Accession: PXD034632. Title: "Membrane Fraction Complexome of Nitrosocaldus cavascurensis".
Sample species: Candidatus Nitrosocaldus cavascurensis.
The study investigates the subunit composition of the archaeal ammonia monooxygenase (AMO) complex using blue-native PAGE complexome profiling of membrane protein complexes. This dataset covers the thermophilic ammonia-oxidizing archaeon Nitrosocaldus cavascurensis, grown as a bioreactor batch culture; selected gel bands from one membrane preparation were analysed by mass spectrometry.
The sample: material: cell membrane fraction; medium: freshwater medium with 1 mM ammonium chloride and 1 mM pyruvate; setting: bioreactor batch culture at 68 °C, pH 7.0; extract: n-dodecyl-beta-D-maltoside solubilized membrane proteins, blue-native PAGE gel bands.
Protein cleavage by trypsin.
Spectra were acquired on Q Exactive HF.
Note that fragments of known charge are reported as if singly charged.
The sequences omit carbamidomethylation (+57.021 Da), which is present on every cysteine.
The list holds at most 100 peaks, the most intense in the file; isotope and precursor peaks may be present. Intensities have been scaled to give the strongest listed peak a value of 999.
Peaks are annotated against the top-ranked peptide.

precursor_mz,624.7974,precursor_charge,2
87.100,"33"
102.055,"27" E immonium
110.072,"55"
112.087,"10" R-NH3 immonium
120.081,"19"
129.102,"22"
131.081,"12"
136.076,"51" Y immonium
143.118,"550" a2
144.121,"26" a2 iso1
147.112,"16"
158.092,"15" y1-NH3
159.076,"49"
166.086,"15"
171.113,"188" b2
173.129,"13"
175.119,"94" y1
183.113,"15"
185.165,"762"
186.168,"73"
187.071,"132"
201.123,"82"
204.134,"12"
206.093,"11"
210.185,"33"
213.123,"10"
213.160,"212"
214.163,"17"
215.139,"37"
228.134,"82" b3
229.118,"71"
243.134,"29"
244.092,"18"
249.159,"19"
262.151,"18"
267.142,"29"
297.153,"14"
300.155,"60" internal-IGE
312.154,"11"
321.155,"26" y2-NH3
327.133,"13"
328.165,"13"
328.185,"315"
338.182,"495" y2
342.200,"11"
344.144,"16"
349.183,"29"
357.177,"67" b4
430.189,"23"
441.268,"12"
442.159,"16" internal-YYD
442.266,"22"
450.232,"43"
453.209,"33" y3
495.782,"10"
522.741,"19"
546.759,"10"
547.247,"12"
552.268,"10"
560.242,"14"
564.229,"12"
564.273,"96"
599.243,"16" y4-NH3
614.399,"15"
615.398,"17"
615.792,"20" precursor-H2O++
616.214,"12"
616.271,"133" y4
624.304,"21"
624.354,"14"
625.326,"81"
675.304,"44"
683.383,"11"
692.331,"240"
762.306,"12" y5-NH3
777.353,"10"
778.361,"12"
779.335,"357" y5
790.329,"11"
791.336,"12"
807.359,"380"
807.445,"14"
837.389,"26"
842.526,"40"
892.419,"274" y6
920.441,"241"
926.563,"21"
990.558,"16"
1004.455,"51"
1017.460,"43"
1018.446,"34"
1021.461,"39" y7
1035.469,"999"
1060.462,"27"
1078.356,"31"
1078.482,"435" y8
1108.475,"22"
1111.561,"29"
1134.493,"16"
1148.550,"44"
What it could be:
1. GIGEIYYDYR 99%
Formula: C58H81N13O18
Share of listed intensity explained: 37%
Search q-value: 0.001
Source protein: Cytochrome c oxidase polypeptide 1 (coxA, A0A2K5ASW7)
Taxon: Candidatus Nitrosocaldus
Observed mass: 1247.580 Da
Peptide ends: one end was not made by the enzyme
Order not fixed by the main ion series: G1-I2